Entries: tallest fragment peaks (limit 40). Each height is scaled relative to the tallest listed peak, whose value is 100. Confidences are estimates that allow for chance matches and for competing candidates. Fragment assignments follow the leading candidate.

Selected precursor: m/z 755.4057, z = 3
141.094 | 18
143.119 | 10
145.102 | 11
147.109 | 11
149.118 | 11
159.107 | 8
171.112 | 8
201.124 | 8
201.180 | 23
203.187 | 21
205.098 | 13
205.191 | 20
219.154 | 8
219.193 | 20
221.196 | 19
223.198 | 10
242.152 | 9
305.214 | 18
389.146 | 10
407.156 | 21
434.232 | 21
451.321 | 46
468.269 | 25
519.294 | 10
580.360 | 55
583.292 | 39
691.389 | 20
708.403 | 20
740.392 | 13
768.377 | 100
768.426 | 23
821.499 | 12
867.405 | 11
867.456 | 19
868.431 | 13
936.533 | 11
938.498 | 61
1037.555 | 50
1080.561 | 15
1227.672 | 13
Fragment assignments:
  451.32 y1
  580.36 y2
  821.50 y4
  936.53 y5
  1227.67 y8
  468.27 b1
  583.29 b2
  768.38 b4
  867.46 b5
  938.50 b6
  1037.56 b7
  691.39 y3-17
  740.39 y11-17^2
  143.12 internal VA-28
  171.11 internal VA
  205.10 internal FG
  407.16 internal FGSD
  305.21 whole tag
Call: [+304.2054]-YDGQVAVFGSDLQEK[+304.2054] - very high
Modifications: an iTRAQ 8-plex tag on the N-terminus and an iTRAQ 8-plex tag on K15 | Precursor error: +0.3 ppm | Share of listed intensity explained: 62% | Protein's organism: Homo sapiens | Neutral mass: 2263.195 Da | Order not fixed by the main ion series: G3-Q4, F8-S10, L12-Q13

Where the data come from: The material is from Homo sapiens. The digesting enzyme was trypsin. The instrument was TripleTOF 5600.